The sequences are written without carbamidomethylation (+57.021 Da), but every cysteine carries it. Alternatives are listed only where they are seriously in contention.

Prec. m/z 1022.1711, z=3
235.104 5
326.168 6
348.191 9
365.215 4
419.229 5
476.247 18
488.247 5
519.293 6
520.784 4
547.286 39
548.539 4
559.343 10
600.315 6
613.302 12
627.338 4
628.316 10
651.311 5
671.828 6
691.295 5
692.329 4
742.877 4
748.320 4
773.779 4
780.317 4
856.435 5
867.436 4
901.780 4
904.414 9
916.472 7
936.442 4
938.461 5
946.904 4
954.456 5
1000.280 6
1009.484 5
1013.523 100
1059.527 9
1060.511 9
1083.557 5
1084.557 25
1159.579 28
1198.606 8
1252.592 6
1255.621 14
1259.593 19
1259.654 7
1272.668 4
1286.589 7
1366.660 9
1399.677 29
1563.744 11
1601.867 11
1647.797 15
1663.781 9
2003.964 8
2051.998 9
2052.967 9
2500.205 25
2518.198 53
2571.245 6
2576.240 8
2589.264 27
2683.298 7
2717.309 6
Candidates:
  SFLQAPMEGVVLETYGSGNAPDNQADLLK (confident, 99%)
Elemental formula: C134H210N34O46S
Mass error: +1.8 ppm
Share of listed intensity explained: 72%
Bond coverage: 17 of 28
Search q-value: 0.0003
From protein: asparaginase (lpp60, A0A1S3SNY5)
Protein positions: 293-321
Residues whose order the peaks leave open: S1-F2, P6-E8, G9-V10, T14-Y15, D22-Q24, A25-K29
Assignments:
| m/z | ion |
|---|---|
| 235.104 | b2 |
| 348.191 | b3 |
| 476.247 | b4 |
| 519.293 | a5 |
| 547.286 | b5 |
| 559.343 | y5 |
| 613.302 | int(PMEGVV) |
| 628.316 | y12++ |
| 671.828 | y13++ |
| 904.414 | b8 |
| 916.472 | y8 |
| 1013.523 | y9 |
| 1060.511 | b10 |
| 1084.557 | y10 |
| 1159.579 | b11 |
| 1198.606 | y11 |
| 1255.621 | y12 |
| 1259.593 | y24++ |
| 1272.668 | b12 |
| 1399.677 | y14 |
| 1647.797 | b15-H2O |
| 1663.781 | y16 |
| 2051.998 | b20 |
| 2500.205 | y24-H2O |
| 2518.198 | y24 |
| 2571.245 | y25-H2O |
| 2589.264 | y25 |
| 2717.309 | y26 |

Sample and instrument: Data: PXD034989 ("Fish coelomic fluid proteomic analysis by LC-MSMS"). Digestion: trypsin. Tandem mass spectra were obtained on timsTOF Pro.